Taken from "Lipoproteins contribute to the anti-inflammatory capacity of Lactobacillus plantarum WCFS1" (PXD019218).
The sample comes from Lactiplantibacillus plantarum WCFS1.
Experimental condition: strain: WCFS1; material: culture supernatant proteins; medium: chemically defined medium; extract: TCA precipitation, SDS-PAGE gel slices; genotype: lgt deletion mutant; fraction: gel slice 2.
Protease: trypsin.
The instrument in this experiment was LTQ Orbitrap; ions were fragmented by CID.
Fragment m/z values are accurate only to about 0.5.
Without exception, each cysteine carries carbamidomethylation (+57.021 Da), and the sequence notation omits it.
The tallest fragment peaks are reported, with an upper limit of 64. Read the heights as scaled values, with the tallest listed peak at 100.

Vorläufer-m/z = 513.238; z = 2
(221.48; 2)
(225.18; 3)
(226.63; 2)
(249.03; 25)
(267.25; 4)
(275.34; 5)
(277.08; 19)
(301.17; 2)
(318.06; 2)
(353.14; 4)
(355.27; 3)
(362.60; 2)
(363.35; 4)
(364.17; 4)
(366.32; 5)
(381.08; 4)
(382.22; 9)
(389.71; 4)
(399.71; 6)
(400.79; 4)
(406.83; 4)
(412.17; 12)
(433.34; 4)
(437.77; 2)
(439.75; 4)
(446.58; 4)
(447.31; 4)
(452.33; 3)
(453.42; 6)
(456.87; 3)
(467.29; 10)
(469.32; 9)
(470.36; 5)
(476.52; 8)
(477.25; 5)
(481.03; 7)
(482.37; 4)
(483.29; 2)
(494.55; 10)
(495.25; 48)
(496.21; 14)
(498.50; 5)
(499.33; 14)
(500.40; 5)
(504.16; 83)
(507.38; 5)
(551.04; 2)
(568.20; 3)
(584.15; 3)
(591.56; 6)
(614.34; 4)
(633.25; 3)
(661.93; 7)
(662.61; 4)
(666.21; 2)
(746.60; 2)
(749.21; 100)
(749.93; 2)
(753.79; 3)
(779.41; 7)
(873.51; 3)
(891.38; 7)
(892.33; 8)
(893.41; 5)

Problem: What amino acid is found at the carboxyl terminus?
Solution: Histidine [H].

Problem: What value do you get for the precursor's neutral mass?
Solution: That works out to 1024.461 Da: (m/z − 1.00728) × 2.

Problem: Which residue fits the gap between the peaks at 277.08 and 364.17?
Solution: A residue mass of 87.03, that of serine (S), matches the observed gap of 87.09.

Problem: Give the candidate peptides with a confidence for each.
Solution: YLSYSGAQH
Estimated confidence: 95%

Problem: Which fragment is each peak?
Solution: y7 = 749.21; parent-H2O^2+ = 504.16; a2 = 249.03; b2 = 277.08; y4 = 412.17; b5 = 614.34; b3 = 364.17

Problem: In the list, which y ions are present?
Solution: y4 and y7.